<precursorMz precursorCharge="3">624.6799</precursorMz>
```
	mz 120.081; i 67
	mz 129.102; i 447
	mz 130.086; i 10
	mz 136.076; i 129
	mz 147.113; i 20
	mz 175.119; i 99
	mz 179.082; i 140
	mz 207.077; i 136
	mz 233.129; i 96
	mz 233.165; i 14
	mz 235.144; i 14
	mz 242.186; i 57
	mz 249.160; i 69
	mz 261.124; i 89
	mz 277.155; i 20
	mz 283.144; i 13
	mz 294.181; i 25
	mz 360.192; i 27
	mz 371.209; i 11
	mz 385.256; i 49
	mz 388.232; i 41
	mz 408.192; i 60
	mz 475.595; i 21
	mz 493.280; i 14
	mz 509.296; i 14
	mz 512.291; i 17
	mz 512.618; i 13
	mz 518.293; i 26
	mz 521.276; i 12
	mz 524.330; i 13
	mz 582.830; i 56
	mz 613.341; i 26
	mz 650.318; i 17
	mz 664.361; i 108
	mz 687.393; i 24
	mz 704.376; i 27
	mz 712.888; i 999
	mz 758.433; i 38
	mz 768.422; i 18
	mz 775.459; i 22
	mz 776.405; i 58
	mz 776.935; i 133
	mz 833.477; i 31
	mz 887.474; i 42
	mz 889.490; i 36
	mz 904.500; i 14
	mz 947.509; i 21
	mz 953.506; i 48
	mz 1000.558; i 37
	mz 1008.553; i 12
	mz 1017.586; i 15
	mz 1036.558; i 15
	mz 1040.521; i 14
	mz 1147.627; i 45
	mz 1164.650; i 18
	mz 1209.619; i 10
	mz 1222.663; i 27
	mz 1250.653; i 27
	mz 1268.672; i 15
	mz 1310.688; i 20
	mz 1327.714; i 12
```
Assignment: (+43.01)-YLKPYFLEAYRPIR 0.99
PTMs: carbamylation on the N-terminus | Formula: C91H134N22O21 | Monoisotopic mass: 1871.0094 Da | Protein: Transitional endoplasmic reticulum ATPase (VCP, P55072) | Organism: Homo sapiens | Measured neutral mass: 1871.018 Da
Peak annotations: 712.888 y11^2, 179.082 a1, 207.077 b1, 776.935 y12^2, 136.076 imm Y, 664.361 y10^2, 175.119 y1, 233.129 internal PY-28, 261.124 internal PY, 120.081 imm F, 408.192 internal PYF, 242.186 internal LK, 582.830 y9^2, 385.256 y3, 1147.627 y9-17, 887.474 y7-17, 388.232 y6^2, 758.433 y6-17, 1000.558 y8-17, 833.477 y13^2, 704.376 y11-17^2, 518.293 y12^3, 687.393 y5-17, 775.459 y6, 475.595 y11^3, 1310.688 y10-17, 768.422 y12-17^2, 1164.650 y9, 650.318 internal PYFLE, 1017.586 y8, 904.500 y7, 509.296 y8^2, 524.330 y4-17, 1327.714 y10, 521.276 internal PYFL

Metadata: Organism(s): Homo sapiens. Sample conditions: clinical group: histologically normal; time: adult; material: natural killer cells; extract: basic reversed-phase peptide fractionation; method: basic reversed-phase fractionation, LTQ Orbitrap Elite; fraction: 07. Fragmentation by HCD.